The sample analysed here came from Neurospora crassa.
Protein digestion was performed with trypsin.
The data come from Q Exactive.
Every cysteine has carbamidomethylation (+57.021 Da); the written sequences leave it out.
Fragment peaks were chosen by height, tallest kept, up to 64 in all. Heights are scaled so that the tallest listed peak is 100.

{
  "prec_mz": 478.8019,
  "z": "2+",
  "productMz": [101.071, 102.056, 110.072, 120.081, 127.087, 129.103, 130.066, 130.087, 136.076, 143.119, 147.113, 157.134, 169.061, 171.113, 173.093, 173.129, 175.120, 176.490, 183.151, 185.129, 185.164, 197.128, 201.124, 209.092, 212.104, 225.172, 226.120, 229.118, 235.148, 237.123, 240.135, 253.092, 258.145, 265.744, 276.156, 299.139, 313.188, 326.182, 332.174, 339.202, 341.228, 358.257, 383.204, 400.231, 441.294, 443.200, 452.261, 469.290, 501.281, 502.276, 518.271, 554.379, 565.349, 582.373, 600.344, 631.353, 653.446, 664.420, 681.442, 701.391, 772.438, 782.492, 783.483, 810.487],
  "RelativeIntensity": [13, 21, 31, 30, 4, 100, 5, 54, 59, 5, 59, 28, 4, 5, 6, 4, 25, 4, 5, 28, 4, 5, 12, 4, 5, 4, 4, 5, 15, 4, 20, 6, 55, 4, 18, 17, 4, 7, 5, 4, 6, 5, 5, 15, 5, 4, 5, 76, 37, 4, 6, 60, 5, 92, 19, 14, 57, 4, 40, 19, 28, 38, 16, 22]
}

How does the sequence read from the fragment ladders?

Since the precursor at m/z 478.8019 has charge 2+, its neutral mass is 955.589 Da.

The b series is read from the N-terminus and starts from a proton (1.007):
b ion 341.228: +340.221 = a gap, left open
b ion 469.290: +128.062 = Q
b ion 582.373: +113.083 = L/I
b ion 681.442: +99.069 = V
b ion 810.487: +129.045 = E
Gap between the last b ion and the whole peptide (MH+, less water): 128.10 = K

The steps fix <340.221>QLVEK, where a mass stands for residues that they leave open. L stands for leucine or isoleucine, which have the same mass.

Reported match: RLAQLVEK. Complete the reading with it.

- RLA: calculated 340.222, observed 340.221
Total: 955.581 Da calculated, 955.589 Da from the precursor.

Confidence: high, 90%
Peaks accounted for: 147.113 [y1], 276.156 [y2], 341.228 [b3], 469.290 [b4], 235.148 [b4++], 582.373 [b5], 681.442 [b6], 810.487 [b7], 129.103 [y1-H2O], 130.087 [y1-NH3], 258.145 [y2-H2O], 452.261 [b4-NH3], 565.349 [b5-NH3], 664.420 [b6-NH3], 441.294 [a4], 554.379 [a5], 653.446 [a6], 782.492 [a7], 313.188 [int. LAQ], 101.071 [imm(Q)], 102.056 [imm(E)]